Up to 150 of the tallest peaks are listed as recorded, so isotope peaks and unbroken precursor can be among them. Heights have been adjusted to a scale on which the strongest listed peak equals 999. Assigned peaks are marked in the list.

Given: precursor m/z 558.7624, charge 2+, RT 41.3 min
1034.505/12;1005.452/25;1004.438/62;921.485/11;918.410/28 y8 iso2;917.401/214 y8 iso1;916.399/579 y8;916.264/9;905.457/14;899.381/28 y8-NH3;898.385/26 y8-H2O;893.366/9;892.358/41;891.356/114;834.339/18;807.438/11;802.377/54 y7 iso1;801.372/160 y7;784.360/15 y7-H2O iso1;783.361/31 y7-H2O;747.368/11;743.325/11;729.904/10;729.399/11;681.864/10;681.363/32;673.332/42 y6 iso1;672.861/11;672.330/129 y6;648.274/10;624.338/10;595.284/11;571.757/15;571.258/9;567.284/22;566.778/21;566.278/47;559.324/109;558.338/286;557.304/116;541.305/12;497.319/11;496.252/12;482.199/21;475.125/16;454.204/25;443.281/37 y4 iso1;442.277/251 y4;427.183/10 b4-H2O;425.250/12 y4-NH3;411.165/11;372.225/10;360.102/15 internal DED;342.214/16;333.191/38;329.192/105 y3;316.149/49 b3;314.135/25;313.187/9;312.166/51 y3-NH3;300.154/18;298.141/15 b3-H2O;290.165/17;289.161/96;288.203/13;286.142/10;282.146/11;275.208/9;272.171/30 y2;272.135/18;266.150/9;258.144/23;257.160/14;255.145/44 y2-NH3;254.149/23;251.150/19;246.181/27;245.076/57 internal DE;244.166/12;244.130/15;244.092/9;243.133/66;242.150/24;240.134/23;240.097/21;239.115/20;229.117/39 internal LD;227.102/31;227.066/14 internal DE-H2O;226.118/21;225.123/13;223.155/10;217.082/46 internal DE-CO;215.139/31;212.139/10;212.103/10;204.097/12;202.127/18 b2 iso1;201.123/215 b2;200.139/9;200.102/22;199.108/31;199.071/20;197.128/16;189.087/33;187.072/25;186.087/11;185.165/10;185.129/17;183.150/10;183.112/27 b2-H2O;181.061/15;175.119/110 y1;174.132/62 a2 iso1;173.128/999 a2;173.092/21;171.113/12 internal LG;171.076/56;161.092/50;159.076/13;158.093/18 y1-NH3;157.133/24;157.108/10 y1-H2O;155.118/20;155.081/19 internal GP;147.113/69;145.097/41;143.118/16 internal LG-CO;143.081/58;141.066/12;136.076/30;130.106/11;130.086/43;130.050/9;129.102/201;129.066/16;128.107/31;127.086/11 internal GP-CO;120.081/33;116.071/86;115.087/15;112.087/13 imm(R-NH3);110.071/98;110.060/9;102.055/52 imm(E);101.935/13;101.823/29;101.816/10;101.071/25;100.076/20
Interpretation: SLDEDDLGPR
Probability correct: 99%
Lower-ranked matches: none
Modifications: none; Share of listed intensity explained: 54%; Bonds covered: 7 of 9; Order not fixed by the main ion series: S1-L2

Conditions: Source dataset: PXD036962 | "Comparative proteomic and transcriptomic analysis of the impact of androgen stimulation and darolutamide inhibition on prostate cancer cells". The origin of the sample is Homo sapiens. Digestion protease: trypsin. The peptide ions were fragmented by HCD; the mass spectrometer was Q Exactive Plus.